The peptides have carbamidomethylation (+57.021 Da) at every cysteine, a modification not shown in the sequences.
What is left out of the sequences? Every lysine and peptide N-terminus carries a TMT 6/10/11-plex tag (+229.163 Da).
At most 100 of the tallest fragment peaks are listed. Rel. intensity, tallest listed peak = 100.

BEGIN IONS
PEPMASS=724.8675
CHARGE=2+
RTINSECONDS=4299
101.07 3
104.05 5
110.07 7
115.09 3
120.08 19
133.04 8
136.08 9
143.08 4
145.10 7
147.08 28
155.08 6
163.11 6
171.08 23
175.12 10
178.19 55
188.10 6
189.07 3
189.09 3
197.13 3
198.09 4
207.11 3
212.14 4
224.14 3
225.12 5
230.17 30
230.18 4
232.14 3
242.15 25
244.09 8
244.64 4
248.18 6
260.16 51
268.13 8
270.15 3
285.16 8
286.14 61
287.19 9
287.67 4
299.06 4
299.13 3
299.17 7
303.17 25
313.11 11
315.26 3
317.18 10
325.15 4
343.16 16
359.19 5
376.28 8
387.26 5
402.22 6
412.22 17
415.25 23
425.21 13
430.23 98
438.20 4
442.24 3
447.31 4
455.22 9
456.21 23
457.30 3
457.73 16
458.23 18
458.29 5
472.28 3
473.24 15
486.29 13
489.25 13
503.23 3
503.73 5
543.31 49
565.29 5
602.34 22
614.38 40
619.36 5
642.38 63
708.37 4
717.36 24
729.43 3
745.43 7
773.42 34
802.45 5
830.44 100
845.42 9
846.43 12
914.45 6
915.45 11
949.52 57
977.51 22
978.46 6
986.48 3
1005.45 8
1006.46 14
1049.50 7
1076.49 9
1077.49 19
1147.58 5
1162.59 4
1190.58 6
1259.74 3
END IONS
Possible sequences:
1. GDSIDQCALIQ [very likely, 90%]
Modifications: only the fixed ones
Formula: C57[13C]4H102N15[15N]O22S
Monoisotopic mass: 1447.7180 Da
Bond coverage: 10 of 10
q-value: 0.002
Taxon: Homo sapiens
Order not shown by the fragments: none
Assignments: 101.07 = Imm-Q, 133.04 = Imm-C(cam), 147.08 = y(1), 230.17 = tag ion, 242.15 = y(2)-H2O, 260.16 = y(2), 287.19 = b(1), 402.22 = b(2), 489.25 = b(3), 602.34 = b(4), 717.36 = b(5), 845.42 = b(6), 1005.45 = b(7), 1076.49 = b(8)

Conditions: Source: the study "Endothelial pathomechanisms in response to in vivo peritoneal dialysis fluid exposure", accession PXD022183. Organism(s): Homo sapiens. Proteolysis: trypsin. Mass spectrometer Q Exactive, fragmentation HCD.